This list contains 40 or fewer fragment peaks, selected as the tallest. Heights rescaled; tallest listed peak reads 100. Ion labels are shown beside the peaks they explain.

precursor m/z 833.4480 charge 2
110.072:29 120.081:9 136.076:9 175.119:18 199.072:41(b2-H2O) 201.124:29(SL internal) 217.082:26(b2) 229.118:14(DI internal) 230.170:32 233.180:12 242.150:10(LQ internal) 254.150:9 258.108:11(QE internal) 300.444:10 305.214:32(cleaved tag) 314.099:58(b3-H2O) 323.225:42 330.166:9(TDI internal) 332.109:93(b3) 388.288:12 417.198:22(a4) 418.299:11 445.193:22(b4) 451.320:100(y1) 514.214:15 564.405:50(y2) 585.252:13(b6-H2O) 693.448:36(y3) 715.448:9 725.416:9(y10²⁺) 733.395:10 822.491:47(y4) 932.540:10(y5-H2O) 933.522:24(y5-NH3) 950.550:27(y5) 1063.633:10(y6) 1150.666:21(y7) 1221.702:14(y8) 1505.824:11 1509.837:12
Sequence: DTDIASLQEELK[+304.2071]
Confidence: confident
Chemical formula: C65[13C]7H121N15[15N]2O27; Precursor error: +1.3 ppm; Share of listed intensity explained: 75%; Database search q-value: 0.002; Protein: Sarcolemmal membrane-associated protein (SLMAP, Q14BN4); Location: 599-610; Organism: Homo sapiens; Measured neutral mass: 1664.881 Da; Residues whose order the peaks leave open: D1-T2

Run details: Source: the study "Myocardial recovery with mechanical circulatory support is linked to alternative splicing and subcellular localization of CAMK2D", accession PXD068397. The sample comes from Homo sapiens. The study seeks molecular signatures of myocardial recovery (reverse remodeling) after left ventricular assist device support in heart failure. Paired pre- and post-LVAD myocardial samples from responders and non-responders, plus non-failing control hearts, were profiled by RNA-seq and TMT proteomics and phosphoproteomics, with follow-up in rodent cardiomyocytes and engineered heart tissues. Proteins were cut into peptides with trypsin. Acquisition instrument: Q Exactive HF-X. Note that fragments of known charge are reported as if singly charged.